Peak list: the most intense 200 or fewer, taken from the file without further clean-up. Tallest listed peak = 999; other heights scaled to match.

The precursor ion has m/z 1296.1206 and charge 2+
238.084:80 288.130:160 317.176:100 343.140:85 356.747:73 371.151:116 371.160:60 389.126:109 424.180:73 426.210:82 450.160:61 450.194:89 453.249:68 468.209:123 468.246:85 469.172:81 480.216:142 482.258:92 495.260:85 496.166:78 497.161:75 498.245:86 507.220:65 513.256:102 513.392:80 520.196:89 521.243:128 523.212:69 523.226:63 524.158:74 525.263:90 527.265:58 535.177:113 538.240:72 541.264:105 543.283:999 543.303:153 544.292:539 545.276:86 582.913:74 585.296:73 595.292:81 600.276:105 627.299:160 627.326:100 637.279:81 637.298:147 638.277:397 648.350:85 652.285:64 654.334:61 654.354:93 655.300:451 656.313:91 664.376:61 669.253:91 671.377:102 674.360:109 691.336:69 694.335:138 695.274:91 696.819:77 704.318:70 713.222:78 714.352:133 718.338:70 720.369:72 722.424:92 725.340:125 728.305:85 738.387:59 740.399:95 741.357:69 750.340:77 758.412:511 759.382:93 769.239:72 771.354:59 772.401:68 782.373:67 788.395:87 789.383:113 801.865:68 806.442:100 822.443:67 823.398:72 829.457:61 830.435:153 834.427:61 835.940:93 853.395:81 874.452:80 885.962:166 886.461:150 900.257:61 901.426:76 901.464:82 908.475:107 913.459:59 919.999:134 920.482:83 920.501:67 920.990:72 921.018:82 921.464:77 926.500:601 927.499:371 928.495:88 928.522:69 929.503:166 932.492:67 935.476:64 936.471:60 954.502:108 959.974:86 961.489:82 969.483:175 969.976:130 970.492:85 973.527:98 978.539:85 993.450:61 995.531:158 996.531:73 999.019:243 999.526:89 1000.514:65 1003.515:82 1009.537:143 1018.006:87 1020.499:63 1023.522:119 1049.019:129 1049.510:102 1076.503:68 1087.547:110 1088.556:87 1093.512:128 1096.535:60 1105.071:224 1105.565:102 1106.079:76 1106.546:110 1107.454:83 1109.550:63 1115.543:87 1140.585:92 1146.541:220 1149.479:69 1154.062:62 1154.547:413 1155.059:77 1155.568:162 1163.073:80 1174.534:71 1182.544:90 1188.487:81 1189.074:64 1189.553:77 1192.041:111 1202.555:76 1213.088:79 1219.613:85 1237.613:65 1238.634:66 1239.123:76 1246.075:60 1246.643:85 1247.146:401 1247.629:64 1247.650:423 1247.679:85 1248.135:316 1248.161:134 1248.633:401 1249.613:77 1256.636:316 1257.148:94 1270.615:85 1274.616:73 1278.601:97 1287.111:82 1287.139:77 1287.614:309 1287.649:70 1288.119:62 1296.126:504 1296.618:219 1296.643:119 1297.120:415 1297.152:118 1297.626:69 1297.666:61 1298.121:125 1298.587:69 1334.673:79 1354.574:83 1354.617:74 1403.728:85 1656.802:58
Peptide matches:
1. GLNPDGTPALSTLGGFS[+79.9663]PASKPSSPR	0.90
Calculated mass: 2590.2428 Da
Precursor error: -6.2 ppm
Bonds covered: 11 of 25
Residues whose order the peaks leave open: G1-N3, P4-T7, P8-A9, L10-S11, T12-L13, G14-F16, P22-R26
Peak labels:
- 371.151: internal PDGT
- 468.209: internal PDGTP
- 480.216: b5-17
- 543.283: y5
- 637.298: b7-18
- 638.277: b7-17
- 654.354: y6-17
- 655.300: b7
- 671.377: y6
- 725.340: y14-18(2+)
- 740.399: y7-18
- 758.412: y7
- 823.398: b9
- 829.457: y8
- 835.940: y17-98(2+)
- 908.475: y9-18
- 919.999: y19-98(2+)
- 920.501: y19-98(2+)+i
- 926.500: y9
- 927.499: y9+i
- 928.495: y9+2i
- 959.974: y19-18(2+)
- 995.531: y10-98
- 996.531: y10-98+i
- 999.019: y21-98(2+)
- 999.526: y21-98(2+)+i
- 1023.522: b11
- 1093.512: y10
- 1096.535: y22-18(2+)
- 1105.071: y23-98(2+)
- 1105.565: y23-98(2+)+i
- 1106.546: b12-18
- 1154.062: y23(2+)
- 1202.555: y24-17(2+)
- 1219.613: b13-18
- 1237.613: b13
- 1247.146: parent-98(2+)
- 1247.650: parent-98(2+)+i
- 1248.161: parent-98(2+)+2i
- 1256.636: y13-98
- 1287.111: parent-18(2+)
- 1287.614: parent-17(2+)
- 1288.119: parent-17(2+)+i
- 1296.126: parent(2+)
- 1296.618: parent(2+)+i
- 1297.120: parent(2+)+2i
- 1297.626: parent(2+)+3i
- 1334.673: b15-17
- 1354.617: y13

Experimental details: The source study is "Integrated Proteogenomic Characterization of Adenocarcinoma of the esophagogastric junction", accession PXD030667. Source organism: Homo sapiens. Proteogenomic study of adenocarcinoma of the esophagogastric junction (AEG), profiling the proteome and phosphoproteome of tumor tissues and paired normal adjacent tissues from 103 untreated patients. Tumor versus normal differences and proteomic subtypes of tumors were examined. Peptides were generated by digestion with trypsin. Analysis was carried out on autoflex.